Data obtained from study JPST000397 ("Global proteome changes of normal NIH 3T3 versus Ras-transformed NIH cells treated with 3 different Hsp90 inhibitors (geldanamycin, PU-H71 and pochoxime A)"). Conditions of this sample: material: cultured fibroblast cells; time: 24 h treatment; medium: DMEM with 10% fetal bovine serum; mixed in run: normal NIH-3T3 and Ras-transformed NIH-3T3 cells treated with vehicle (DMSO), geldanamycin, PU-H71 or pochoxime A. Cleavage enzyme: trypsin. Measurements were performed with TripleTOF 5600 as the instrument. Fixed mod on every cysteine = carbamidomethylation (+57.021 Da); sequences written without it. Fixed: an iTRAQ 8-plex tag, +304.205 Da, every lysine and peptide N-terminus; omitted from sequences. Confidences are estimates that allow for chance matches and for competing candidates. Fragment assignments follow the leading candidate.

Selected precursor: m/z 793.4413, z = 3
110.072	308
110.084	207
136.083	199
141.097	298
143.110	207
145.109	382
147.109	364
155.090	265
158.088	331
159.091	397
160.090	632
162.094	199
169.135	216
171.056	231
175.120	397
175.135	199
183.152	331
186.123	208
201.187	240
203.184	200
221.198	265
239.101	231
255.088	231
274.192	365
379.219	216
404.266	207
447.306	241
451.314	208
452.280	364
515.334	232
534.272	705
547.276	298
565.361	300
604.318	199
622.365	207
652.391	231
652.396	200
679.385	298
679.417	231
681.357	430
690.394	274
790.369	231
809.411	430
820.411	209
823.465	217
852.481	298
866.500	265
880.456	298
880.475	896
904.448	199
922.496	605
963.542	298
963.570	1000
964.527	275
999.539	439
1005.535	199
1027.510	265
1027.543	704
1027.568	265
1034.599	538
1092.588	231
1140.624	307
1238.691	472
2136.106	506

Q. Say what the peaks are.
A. 110.072 is imm H; 175.120 is y1; 274.192 is y2; 452.280 is b1; 515.334 is y4; 565.361 is b2; 652.391 is y5; 679.417 is b3; 690.394 is int PTIHQI; 823.465 is b5; 852.481 is a6; 880.475 is b6; 963.570 is y8; 1027.543 is b7; 1034.599 is y9; 1140.624 is b8; 1238.691 is y11

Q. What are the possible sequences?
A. FLNSGGFIGFAPTIHQIVR
Confidence in the match: confident, 99%

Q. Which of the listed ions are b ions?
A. b1, b2, b3, b5, b6, b7 and b8.

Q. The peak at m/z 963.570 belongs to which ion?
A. It is y8 at m/z 963.570: the last 8 residues (PTIHQIVR), charge 1+.